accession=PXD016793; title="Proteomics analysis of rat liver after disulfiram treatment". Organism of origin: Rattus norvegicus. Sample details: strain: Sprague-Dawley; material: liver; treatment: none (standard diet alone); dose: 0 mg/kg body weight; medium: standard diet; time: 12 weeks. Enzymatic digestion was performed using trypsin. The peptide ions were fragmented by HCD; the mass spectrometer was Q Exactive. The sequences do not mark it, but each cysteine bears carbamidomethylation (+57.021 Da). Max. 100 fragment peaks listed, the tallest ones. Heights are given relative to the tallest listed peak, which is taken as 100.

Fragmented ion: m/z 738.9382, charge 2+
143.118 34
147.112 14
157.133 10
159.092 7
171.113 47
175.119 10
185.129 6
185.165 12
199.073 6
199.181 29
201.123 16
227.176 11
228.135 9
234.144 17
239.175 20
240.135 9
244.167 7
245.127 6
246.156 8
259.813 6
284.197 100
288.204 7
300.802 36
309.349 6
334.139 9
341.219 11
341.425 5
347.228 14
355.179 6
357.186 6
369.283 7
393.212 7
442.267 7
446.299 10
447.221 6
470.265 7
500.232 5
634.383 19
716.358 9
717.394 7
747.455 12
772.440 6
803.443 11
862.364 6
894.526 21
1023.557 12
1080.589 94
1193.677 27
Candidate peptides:
1) GLLIGEFLSTVLSK (confidence 0.99)
Elemental formula: C69H117N15O20 | Mass error: +1.3 ppm | Bond coverage: 11 of 13 | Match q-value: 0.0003 | Order not fixed by the main ion series: G1-L2, S9-T10
Fragment assignments: y1 147.112, y2 234.144, y3 347.228, y4 446.299, y6 634.383, y7 747.455, y8 894.526, y9 1023.557, y10 1080.589, y11 1193.677, b2 171.113, b3 284.197, a2 143.118, int. LL-CO 199.181, int. LS 201.123, int. LL 227.176, int. GEF 334.139, int. IGEF 447.221